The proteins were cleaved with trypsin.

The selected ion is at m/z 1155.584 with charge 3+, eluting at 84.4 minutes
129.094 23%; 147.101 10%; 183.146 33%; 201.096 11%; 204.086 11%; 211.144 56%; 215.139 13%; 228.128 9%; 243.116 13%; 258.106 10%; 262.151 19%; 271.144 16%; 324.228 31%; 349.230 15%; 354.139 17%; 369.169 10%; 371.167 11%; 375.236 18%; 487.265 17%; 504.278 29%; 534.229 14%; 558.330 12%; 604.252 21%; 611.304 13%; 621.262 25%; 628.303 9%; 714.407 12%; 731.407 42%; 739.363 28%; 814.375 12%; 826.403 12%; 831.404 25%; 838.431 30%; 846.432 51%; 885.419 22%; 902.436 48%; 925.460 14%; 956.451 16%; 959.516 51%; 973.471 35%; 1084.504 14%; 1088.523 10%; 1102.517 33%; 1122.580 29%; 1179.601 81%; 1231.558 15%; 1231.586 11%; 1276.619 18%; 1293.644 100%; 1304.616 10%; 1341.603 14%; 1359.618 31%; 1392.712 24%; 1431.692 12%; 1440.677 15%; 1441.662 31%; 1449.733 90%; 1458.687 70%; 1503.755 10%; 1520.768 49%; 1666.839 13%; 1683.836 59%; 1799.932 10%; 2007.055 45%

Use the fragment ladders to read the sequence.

The neutral mass of the precursor (m/z 1155.584, 3+) is 3463.730 Da.

y series, reading in from the C-terminus, initial value water plus a proton (19.018):
y2 262.151: +243.133 = a gap consistent with D + K, or R + S
y3 375.236: +113.085 = L/I
y4 504.278: +129.042 = E
y6 731.407: +227.129 = a gap consistent with A + R, or L/I + N, or Q + V
y7 846.432: +115.025 = D
y8 959.516: +113.084 = L/I
y9 1122.580: +163.064 = Y
y10 1179.601: +57.021 = G
y11 1293.644: +114.043 = N
y12 1392.712: +99.068 = V
y13 1449.733: +57.021 = G
y14 1520.768: +71.035 = A
y15 1683.836: +163.068 = Y
y? 2007.055: +323.219 = an open gap
Spacing between the final y ion and MH+: 1457.68 = an open gap

b ladder, starting at 1.007 for a proton, read from the N-terminus:
b? 371.167: +370.160 = an open gap
b? 534.229: +163.062 = Y
b? 621.262: +87.033 = S
b? 831.404: +210.142 = a gap consistent with L/I + P
b? 902.436: +71.032 = A
b? 973.471: +71.035 = A
b? 1102.517: +129.046 = E
b? 1231.558: +129.041 = E
b? 1359.618: +128.060 = Q
b? 1458.687: +99.069 = V

Sequence with mass gaps: {370.160}YS{210.142}AAEEQV{323.219}YAGVNGYLD{227.129}EL{243.133}. L = Leu or Ile.

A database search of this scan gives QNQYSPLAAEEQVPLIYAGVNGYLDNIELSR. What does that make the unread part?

370.160 Da is QNQ, whose residues add up to 370.160.
210.142 Da is PL, whose residues add up to 210.137.
323.219 Da is PLI, whose residues add up to 323.221.
227.129 Da is NI, whose residues add up to 227.127.
243.133 Da is SR, whose residues add up to 243.133.
Whole peptide: calculated 3463.726 Da, measured 3463.730.

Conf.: 0.99
Annotated peaks:
internal-PL	211.144
internal-EQ	258.106
y2	262.151
internal-PLI	324.228
b3-NH3	354.139
b3	371.167
y3	375.236
y4	504.278
b4	534.229
internal-PLIYA	558.330
internal-PLAAEE	611.304
b5	621.262
y6	731.407
b7-NH3	814.375
b7	831.404
y7	846.432
b8	902.436
b9-NH3	956.451
y8	959.516
b9	973.471
b10-H2O	1084.504
b10	1102.517
y9	1122.580
y10	1179.601
b11	1231.558
y11-NH3	1276.619
y11	1293.644
b12-H2O	1341.603
b12	1359.618
y12	1392.712
b13-H2O	1440.677
b13-NH3	1441.662
y13	1449.733
b13	1458.687
y14-NH3	1503.755
y14	1520.768
y15	1683.836
y18	2007.055